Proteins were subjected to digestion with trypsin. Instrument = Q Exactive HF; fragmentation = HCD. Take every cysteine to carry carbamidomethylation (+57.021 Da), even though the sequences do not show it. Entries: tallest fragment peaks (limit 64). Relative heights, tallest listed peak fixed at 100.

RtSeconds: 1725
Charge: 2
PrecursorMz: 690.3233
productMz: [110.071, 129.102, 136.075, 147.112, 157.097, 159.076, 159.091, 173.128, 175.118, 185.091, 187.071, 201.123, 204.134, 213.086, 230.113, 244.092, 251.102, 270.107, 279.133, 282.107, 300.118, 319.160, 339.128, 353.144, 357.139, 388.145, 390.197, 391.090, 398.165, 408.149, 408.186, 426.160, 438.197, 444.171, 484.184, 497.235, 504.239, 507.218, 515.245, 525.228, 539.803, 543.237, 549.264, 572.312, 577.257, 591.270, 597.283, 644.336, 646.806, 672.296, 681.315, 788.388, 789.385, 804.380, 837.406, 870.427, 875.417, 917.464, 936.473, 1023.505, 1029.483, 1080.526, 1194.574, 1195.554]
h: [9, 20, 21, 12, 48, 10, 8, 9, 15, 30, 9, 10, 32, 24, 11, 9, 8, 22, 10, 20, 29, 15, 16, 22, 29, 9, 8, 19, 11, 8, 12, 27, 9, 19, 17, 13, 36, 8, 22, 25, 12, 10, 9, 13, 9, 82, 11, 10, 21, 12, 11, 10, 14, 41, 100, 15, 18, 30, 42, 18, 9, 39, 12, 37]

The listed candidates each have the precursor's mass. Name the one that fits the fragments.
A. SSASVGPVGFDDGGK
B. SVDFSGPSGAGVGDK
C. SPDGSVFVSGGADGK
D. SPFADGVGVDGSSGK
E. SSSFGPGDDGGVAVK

It's C: SPDGSVFVSGGADGK. b and y ions matched: 3 for A, 4 for B, 17 for C, 5 for D and 2 for E.

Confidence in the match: 99%
Fragment matches: [(837.406, "y9"), (591.270, "y7"), (157.097, "a2"), (936.473, "y10"), (1080.526, "y12"), (1195.554, "y13"), (504.239, "y6"), (204.134, "y2"), (185.091, "b2"), (357.139, "b4"), (300.118, "b3"), (426.160, "b5-H2O"), (525.228, "b6-H2O"), (213.086, "internal-PD"), (515.245, "a6"), (270.107, "internal-PDG"), (646.806, "y14²⁺"), (282.107, "b3-H2O"), (129.102, "y1-H2O"), (444.171, "b5"), (1023.505, "y11"), (339.128, "b4-H2O"), (319.160, "y3"), (147.112, "y1"), (672.296, "b7-H2O"), (681.315, "parent-H2O²⁺"), (543.237, "b6"), (159.076, "internal-AD-CO"), (187.071, "internal-AD"), (244.092, "internal-GAD"), (390.197, "y4")]